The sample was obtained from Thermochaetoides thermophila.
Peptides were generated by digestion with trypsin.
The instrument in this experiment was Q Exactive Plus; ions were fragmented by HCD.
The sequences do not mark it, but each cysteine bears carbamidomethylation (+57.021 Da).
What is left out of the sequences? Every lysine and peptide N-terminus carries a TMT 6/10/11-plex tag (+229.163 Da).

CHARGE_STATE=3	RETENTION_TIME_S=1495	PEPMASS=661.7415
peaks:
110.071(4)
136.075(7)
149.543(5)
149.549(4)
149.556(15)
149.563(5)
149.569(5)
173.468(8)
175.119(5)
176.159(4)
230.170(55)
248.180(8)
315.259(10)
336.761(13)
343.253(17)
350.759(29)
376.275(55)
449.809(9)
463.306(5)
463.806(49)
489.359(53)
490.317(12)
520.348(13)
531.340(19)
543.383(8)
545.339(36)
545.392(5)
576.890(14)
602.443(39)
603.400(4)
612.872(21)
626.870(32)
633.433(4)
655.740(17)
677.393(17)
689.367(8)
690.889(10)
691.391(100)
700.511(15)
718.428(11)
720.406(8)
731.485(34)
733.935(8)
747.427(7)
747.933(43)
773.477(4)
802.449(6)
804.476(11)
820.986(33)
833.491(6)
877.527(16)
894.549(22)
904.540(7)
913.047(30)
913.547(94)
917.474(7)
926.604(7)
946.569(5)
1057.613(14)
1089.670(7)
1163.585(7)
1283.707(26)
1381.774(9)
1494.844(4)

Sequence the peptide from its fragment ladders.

The neutral mass calculated from the precursor m/z 661.7415 and charge 3+ is 1982.203 Da.

y ladder, starting at 19.018 for water plus a proton, read from the C-terminus:
y1 376.275: +357.257 = K(+229.16)
y2 489.359: +113.084 = L/I
y3 602.443: +113.084 = L/I
y4 731.485: +129.042 = E
y5 894.549: +163.064 = Y
y6 1057.613: +163.064 = Y
y8 1283.707: +226.094 = perhaps E + P (order unknown)
Remainder from the last y ion to MH+: 699.50 = perhaps K(+229.16) + L/I, after taking off the terminal +229.16 (order unknown)

The b series goes from the N-terminus, and its starting value is a proton (1.007):
b1 343.253: +342.246 = L/I with the terminal +229.16
b2 700.511: +357.258 = K(+229.16)
b4 926.604: +226.093 = perhaps E + P (order unknown)
b5 1089.670: +163.066 = Y
b7 1381.774: +292.104 = perhaps E + Y (order unknown)
MH+ less water exceeds the last b ion by 583.43, corresponding to an unread stretch

Sequence with mass gaps: LK[226.093]YYELLK. Each L may be isoleucine.

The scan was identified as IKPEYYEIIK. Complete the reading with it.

226.093 = PE (calculated 226.095)
Total: 1982.206 Da calculated, 1982.203 Da from the precursor.

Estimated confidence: 99%
Ion assignments:
136.075: Imm-Y
230.170: whole tag
315.259: a1
343.253: b1
350.759: b2²⁺
376.275: y1
463.806: b4²⁺
489.359: y2
545.339: b5²⁺
602.443: y3
626.870: b6²⁺
655.740: precursor-H2O³⁺
691.391: b7²⁺
700.511: b2
731.485: y4
747.427: internal KPEY
747.933: b8²⁺
804.476: b9²⁺
820.986: y9²⁺
877.527: y5-NH3
894.549: y5
926.604: b4
1057.613: y6
1089.670: b5
1283.707: y8
1381.774: b7